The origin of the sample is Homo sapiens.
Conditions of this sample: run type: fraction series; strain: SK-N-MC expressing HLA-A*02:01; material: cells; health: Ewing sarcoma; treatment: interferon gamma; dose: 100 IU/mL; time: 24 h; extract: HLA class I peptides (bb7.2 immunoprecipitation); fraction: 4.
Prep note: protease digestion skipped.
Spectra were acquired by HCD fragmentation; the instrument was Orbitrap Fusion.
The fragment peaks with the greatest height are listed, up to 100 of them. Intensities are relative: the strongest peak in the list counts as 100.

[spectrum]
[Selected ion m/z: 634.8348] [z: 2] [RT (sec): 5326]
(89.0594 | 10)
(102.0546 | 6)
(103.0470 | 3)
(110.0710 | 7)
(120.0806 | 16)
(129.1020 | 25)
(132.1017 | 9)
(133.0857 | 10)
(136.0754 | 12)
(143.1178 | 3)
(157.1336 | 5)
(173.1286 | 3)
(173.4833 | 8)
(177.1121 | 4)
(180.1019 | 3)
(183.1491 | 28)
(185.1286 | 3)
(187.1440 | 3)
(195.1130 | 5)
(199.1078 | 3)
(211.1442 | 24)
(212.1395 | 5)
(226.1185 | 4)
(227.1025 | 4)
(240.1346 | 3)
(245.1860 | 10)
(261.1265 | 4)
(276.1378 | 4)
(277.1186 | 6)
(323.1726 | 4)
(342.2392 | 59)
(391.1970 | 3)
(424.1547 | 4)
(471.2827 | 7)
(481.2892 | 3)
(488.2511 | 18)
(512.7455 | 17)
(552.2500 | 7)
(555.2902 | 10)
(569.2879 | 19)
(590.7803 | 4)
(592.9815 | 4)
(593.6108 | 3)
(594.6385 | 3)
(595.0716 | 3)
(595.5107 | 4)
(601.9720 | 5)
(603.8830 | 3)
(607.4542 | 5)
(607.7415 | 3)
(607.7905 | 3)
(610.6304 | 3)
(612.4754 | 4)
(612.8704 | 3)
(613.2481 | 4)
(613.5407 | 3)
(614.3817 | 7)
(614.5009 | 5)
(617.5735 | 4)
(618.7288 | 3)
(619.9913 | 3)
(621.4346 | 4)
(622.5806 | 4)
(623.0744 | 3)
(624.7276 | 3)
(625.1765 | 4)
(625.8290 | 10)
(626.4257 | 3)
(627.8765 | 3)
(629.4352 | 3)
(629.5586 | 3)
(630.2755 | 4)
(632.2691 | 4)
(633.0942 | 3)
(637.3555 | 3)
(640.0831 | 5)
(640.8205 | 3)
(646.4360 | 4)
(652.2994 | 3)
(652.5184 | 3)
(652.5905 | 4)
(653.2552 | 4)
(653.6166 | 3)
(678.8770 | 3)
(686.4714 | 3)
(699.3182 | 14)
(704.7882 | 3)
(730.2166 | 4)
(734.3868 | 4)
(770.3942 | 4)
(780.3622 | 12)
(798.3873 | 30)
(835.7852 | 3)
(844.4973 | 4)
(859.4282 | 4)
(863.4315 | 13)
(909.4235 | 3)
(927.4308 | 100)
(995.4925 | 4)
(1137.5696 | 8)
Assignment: KM[Oxidation]FEFVEPLL, 99%
PTMs: oxidation on M2
Chemical formula: C61H93N11O16S
Calculated mass: 1267.6522 Da
Protein: Rho GTPase-activating protein 26 (ARHGAP26, Q9UNA1)
Protein's organism: Homo sapiens
Order taken from the database: K1-M2, F3-E4
Marked peaks:
| m/z | ion |
|---|---|
| 132.10 | y1 |
| 245.19 | y2 |
| 342.24 | y3 |
| 471.28 | y4 |
| 276.14 | b2 |
| 552.25 | b4 |
| 699.32 | b5 |
| 798.39 | b6 |
| 927.43 | b7 |
| 512.75 | b8^2+ |
| 1137.57 | b9 |
| 569.29 | b9^2+ |
| 212.14 | b2-CH4SO |
| 488.25 | b4-CH4SO |
| 734.39 | b6-CH4SO |
| 863.43 | b7-CH4SO |
| 909.42 | b7-H2O |
| 770.39 | a6 |
| 625.83 | p-H2O^2+ |
| 183.15 | internal PL-CO |
| 199.11 | internal EP-CO |
| 211.14 | internal PL |
| 227.10 | internal EP |
| 277.12 | internal FE |
| 424.15 | internal M[Oxidation]FE |
| 102.05 | imm E |
| 120.08 | imm F |